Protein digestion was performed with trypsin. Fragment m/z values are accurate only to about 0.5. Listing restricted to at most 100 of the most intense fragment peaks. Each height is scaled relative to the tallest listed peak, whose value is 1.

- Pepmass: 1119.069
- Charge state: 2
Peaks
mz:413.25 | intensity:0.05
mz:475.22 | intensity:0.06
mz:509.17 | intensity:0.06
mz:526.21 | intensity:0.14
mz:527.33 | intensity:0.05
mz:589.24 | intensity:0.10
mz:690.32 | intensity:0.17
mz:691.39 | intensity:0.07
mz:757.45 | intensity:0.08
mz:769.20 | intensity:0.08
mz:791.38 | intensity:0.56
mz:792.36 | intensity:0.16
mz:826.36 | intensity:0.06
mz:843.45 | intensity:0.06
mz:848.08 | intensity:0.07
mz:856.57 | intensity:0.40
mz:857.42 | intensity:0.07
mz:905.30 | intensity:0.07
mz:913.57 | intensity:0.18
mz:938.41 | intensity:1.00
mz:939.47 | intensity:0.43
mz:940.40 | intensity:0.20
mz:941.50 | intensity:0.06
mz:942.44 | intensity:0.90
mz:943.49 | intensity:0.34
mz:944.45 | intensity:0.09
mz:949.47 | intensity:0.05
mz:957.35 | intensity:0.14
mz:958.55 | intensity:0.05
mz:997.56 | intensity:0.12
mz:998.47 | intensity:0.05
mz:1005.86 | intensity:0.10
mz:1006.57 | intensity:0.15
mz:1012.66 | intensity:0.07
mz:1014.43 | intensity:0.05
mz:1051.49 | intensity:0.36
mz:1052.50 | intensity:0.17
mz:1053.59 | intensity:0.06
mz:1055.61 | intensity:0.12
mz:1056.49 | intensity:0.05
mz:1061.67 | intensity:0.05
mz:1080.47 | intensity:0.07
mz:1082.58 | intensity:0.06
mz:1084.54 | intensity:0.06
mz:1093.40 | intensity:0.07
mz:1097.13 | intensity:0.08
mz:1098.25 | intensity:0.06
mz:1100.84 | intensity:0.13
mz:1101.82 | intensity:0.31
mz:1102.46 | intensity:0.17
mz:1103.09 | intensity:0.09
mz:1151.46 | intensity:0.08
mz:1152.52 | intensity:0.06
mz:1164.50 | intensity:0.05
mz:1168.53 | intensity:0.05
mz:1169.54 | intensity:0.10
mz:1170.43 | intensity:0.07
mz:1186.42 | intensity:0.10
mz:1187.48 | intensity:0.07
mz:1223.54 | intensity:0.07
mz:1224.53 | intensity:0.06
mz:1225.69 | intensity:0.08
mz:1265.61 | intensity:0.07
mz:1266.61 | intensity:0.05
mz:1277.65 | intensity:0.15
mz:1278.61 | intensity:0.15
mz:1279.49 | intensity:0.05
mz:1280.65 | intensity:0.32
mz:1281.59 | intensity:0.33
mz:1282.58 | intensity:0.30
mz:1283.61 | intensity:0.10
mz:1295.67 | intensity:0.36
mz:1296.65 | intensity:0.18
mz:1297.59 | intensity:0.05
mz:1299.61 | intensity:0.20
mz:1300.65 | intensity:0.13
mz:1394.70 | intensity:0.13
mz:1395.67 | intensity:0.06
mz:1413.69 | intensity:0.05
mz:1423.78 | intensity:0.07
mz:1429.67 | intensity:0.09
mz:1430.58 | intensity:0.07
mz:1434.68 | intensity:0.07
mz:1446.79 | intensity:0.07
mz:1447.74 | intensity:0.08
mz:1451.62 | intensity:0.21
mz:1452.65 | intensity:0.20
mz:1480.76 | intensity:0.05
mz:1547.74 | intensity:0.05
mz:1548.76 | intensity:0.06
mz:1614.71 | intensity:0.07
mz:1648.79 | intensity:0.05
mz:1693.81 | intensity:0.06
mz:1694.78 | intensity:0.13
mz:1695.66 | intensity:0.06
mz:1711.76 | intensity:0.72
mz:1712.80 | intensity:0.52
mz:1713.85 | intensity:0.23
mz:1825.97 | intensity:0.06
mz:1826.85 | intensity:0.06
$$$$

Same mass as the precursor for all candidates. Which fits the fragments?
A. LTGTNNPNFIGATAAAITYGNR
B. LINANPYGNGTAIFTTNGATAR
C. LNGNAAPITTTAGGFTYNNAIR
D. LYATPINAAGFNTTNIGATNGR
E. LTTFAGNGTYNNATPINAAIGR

Option: B; peptide: LINANPYGNGTAIFTTNGATAR. Matching the b and y ions to the spectrum gives 2 for A, 25 for B, 3 for C, 1 for D and 1 for E.

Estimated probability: 99%
Fragment annotation: y5 at 475.22, b5-NH3 at 509.17, b5 at 526.21, b5 13C at 527.33, y6 at 589.24, y7 at 690.32, y7 13C at 691.39, b7-NH3 at 769.20, y8 at 791.38, y8 13C at 792.36, b8-NH3 at 826.36, b8 at 843.45, y17(2+) at 856.57, y18(2+) at 913.57, y9 at 938.41, y9 13C at 939.47, b9 at 957.35, b9 13C at 958.55, y20(2+) at 1005.86, b10 at 1014.43, y10 at 1051.49, y10 13C at 1052.50, b12-H2O at 1168.53, b12-NH3 at 1169.54, b12-NH3 13C at 1170.43, b12 at 1186.42, b12 13C at 1187.48, y12 at 1223.54, y12 13C at 1224.53, y13 at 1280.65, b13-H2O at 1281.59, b13 at 1299.61, b13 13C at 1300.65, y14 at 1394.70, y14 13C at 1395.67, b14-NH3 at 1429.67, b14-NH3 13C at 1430.58, y15-NH3 at 1434.68, b14 at 1446.79, b14 13C at 1447.74, y15 at 1451.62, y15 13C at 1452.65, b15 at 1547.74, y16 at 1614.71, b16 at 1648.79, y17-H2O at 1693.81, y17-NH3 at 1694.78, y17-NH3 13C at 1695.66, y17 at 1711.76, y17 13C at 1712.80, y18 at 1825.97, y18 13C at 1826.85